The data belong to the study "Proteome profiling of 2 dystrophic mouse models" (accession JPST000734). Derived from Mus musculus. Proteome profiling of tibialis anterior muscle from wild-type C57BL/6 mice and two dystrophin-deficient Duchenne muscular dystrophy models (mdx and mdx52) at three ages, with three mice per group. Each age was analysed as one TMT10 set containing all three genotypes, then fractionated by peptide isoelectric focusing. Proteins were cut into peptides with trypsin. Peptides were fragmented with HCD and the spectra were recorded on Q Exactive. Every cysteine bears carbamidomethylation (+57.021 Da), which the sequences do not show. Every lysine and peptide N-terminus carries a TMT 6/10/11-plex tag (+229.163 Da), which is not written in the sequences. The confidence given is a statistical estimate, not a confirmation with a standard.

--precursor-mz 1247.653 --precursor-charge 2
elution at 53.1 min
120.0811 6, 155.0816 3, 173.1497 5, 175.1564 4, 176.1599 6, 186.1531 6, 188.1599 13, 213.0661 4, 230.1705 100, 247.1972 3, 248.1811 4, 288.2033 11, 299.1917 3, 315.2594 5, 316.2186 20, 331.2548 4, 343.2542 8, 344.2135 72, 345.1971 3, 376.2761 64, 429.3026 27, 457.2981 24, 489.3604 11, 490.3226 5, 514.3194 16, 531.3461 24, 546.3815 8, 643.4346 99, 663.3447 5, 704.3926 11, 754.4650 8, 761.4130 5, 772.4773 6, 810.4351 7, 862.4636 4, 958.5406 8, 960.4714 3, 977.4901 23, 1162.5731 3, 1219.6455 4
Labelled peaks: y1 +K = 376.2761, y2 +I = 489.3604, y3 +G = 546.3815, y4 +P = 643.4346, y5 +E = 772.4773, y7 +GE = 958.5406, y10 +GGF = 1219.6455, b1 +N = 344.2135, b2 +I = 457.2981, b3 +G = 514.3194, b4 +W(+3.99) = 704.3926, b5 +G = 761.4130, b6 +T = 862.4636, b7 +D = 977.4901, b9 +QG = 1162.5731, y5-H2O = 754.4650, b7-NH3 = 960.4714, a1 = 316.2186, a2 = 429.3026, internal PG = 155.0816, immonium F = 120.0811, intact tag = 230.1705
Proposed peptide: NIGW(+3.99)GTDQGIGGFGEEPGIK - 90%
Chemical formula: C105[13C]8H174N26[15N]2O35; Calculated mass: 2493.2905 Da; Bond coverage: 15 of 19; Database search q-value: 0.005; Protein match: Immediate early response 3-interacting protein 1 (Ier3ip1, Q9CR20); Species: Mus musculus; Neutral mass: 2493.291 Da; Residues the ladder does not order: Q8-G9, G11-F13, G14-E15